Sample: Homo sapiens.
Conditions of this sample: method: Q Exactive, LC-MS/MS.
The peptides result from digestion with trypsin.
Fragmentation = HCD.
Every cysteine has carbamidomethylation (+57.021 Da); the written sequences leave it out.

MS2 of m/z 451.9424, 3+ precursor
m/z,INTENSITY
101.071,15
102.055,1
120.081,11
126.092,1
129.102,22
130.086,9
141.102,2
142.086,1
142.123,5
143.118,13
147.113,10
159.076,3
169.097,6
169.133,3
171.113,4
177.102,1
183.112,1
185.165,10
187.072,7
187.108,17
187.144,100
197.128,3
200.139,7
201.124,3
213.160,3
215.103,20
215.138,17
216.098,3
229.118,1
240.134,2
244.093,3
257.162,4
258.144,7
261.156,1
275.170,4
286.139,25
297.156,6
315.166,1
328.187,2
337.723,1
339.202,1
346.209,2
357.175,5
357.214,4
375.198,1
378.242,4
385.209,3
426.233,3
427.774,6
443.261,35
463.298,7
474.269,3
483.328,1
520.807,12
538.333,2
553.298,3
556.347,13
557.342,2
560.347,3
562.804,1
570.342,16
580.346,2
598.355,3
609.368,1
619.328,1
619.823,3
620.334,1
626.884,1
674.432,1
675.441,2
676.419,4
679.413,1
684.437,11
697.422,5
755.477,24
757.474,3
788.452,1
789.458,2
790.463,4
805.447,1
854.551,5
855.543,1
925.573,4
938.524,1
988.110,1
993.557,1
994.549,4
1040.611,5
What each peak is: {"imm Q": 101.071, "y1-H2O": 129.102, "y1-NH3": 130.086, "PA-CO internal": 141.102, "AV-CO internal": 143.118, "y1": 147.113, "DA-CO internal": 159.076, "PA internal": 169.097, "AV internal": 171.113, "LV-CO internal": 185.165, "DA internal": 187.072, "VD-CO internal": 187.108, "a2": 187.144, "b2-H2O": 197.128, "AK internal": 200.139, "LV internal": 213.160, "VD internal": 215.103, "b2": 215.138, "y2-H2O": 257.162, "y2-NH3": 258.144, "y2": 275.170, "VDA internal": 286.139, "PAQ internal": 297.156, "LVD internal": 328.187, "y3": 346.209, "DAVA internal": 357.175, "y7++": 378.242, "VDAV internal": 385.209, "y4-NH3": 426.233, "y8++": 427.774, "y4": 443.261, "y9++": 463.298, "y10++": 520.807, "y5": 556.347, "y11++": 570.342, "y12++": 626.884, "y6": 684.437, "y7": 755.477, "y8": 854.551, "y9": 925.573, "y10": 1040.611}
Best match: TLVDAVAKLPAQK
Match confidence: 0.99
Modifications: none | Calculated mass: 1352.8028 Da | Error: +1.9 ppm | Protein: Xanthine dehydrogenase/oxidase (XDH, P47989) | Position in protein: 311-323 | Species: Homo sapiens | Observed mass: 1352.805 Da